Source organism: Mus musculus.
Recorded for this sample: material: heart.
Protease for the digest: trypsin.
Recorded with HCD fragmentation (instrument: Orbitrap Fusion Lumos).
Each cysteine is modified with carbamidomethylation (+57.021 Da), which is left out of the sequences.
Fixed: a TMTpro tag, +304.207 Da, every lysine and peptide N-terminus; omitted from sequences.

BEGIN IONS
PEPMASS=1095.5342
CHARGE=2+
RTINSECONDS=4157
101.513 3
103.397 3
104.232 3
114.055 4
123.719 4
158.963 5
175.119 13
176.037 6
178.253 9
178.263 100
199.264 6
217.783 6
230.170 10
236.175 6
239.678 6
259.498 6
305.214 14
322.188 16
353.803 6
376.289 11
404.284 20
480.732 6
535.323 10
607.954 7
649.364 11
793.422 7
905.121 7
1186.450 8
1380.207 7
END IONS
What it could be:
- VMNMEESTNGSLAAEFR [90%]
Modifications: only the fixed ones; Formula: C85[13C]7H149N23[15N]2O32S2; Monoisotopic mass: 2189.0417 Da; Cleavages seen: 6 of 16; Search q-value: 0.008; From protein: Signal transducer and activator of transcription (Stat1, A0A087WSP5); Precursor neutral mass: 2189.054 Da; Stretches of unproven order: M4-G10, S11-E15
Ions assigned: y1 175.119; intact tag 305.214; y2 322.188; a1 376.289; b1 404.284; b2 535.323; b3 649.364; y7 793.422